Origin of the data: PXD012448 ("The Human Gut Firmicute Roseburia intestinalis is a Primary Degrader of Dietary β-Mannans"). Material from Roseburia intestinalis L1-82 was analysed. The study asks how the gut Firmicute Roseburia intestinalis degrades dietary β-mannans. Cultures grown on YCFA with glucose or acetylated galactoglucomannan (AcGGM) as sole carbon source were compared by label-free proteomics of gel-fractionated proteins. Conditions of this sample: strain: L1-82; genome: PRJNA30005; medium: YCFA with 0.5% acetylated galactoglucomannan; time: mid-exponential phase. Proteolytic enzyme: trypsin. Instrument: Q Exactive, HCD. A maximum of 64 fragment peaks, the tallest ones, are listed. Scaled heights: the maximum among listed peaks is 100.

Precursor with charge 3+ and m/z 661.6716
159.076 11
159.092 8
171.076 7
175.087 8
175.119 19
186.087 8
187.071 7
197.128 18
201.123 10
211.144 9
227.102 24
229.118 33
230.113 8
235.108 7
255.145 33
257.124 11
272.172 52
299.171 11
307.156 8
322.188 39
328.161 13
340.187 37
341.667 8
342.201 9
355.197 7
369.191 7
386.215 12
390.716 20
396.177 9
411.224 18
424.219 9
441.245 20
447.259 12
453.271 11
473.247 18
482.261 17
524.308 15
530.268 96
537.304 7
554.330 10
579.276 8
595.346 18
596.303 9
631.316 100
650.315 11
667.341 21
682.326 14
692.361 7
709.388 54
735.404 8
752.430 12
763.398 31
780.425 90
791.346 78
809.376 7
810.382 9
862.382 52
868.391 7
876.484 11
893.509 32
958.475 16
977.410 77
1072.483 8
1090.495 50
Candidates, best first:
1. LPEIAANAILDAC(cam)TGSNPR (near certain, 99%)
Mods: carbamidomethylation on C13 | Error: +1.9 ppm | Bonds covered: 17 of 18 | Protein's organism: Roseburia intestinalis | Measured neutral mass: 1981.993 Da | Order not fixed by the main ion series: L1-P2
Fragment ions: 175.119 -> y1; 272.172 -> y2; 386.215 -> y3; 473.247 -> y4; 530.268 -> y5; 631.316 -> y6; 791.346 -> y7; 396.177 -> y7^2; 862.382 -> y8; 977.410 -> y9; 1090.495 -> y10; 211.144 -> b2; 340.187 -> b3; 453.271 -> b4; 524.308 -> b5; 595.346 -> b6; 709.388 -> b7; 780.425 -> b8; 893.509 -> b9; 255.145 -> y2-NH3; 369.191 -> y3-NH3; 257.124 -> y5-NH3^2; 307.156 -> y6-H2O^2; 1072.483 -> y10-H2O; 692.361 -> b7-NH3; 763.398 -> b8-NH3; 876.484 -> b9-NH3; 752.430 -> a8; 159.076 -> int TG; 186.087 -> int AN; 187.071 -> int DA; 201.123 -> int LD-CO; 227.102 -> int PE; 229.118 -> int LD; 299.171 -> int NAI; 328.161 -> int AANA; 342.201 -> int ILD; 411.224 -> int PEIA; 482.261 -> int PEIAA; 596.303 -> int PEIAAN